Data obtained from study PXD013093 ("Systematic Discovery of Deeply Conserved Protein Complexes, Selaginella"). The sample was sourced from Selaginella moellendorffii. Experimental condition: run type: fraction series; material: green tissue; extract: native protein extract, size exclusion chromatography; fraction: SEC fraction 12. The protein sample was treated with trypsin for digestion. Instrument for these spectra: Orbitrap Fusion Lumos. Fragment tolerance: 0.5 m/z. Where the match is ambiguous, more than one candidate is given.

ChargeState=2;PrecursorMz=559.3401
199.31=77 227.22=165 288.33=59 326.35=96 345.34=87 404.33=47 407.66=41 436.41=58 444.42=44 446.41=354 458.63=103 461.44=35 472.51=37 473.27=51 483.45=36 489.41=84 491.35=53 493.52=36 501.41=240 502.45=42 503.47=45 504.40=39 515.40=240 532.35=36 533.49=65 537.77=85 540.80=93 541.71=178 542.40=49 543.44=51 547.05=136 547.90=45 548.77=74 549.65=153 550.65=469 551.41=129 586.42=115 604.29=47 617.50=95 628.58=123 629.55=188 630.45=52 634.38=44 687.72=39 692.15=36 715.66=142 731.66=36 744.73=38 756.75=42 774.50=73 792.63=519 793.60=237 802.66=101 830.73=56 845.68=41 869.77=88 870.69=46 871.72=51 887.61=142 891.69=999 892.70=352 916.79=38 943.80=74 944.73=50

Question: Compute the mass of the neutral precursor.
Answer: By the relation M = (m/z − 1.00728) × 2, M is 1116.666 Da.

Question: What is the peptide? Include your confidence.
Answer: {"LIVYQGGVLR": "99%"}

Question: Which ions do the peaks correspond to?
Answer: 199.31 is a2, 227.22 is b2, 288.33 is y2, 326.35 is b3, 444.42 is y4, 446.41 is y8 2+, 461.44 is a4, 483.45 is y5-H2O, 489.41 is b4, 501.41 is y5, 502.45 is y5 13C, 550.65 is prec-H2O 2+, 617.50 is b5, 629.55 is y6, 630.45 is y6 13C, 731.66 is b7, 792.63 is y7, 793.60 is y7 13C, 830.73 is b8, 891.69 is y8, 892.70 is y8 13C, 943.80 is b9, 944.73 is b9 13C

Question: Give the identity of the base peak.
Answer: The annotation at m/z 891.69 is y8, which stands for the last 8 residues (VYQGGVLR), charge 1+.

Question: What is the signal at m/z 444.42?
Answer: The signal at m/z 444.42 is annotated y4: the last 4 residues (GVLR), charge 1+.

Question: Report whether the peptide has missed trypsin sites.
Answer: The peptide contains none.